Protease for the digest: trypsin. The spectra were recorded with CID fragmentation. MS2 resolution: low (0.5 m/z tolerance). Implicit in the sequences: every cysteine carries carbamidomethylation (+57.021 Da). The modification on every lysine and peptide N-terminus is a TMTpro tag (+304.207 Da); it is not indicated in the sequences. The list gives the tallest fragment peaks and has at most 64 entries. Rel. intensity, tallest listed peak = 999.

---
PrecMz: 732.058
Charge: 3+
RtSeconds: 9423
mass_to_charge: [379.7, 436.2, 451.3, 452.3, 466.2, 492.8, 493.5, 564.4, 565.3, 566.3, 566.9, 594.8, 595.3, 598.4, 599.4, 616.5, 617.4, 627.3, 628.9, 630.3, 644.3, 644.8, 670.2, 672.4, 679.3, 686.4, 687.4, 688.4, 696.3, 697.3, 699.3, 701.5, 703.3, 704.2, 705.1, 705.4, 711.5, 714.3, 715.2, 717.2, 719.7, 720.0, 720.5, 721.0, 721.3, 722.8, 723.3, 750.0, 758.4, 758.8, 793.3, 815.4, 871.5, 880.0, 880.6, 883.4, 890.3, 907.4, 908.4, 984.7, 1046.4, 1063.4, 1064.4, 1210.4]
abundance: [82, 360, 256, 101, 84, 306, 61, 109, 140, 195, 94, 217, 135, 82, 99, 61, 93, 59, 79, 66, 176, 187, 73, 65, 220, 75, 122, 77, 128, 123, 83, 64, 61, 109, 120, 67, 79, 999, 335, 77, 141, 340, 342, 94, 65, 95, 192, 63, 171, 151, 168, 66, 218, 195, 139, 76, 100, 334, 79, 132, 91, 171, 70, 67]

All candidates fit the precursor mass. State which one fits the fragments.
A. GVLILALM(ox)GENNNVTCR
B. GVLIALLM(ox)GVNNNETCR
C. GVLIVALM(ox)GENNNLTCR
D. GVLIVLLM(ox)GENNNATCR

The answer is B, GVLIALLM(ox)GVNNNETCR.

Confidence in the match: 99%
Assigned peaks: 436.2 is y3 | 565.3 is y4 | 679.3 is y5 | 793.3 is y6 | 907.4 is y7 | 1063.4 is y9 | 1210.4 is y10 | 687.4 is b4 | 984.7 is b7 | 492.8 is b7 2+ | 566.3 is b8 2+ | 594.8 is b9 2+ | 644.8 is b10 2+ | 701.5 is b11 2+ | 880.0 is b14 2+ | 890.3 is y7-NH3 | 758.4 is b5 or b12 2+ | 908.4 is y7 13C | 1064.4 is y9 13C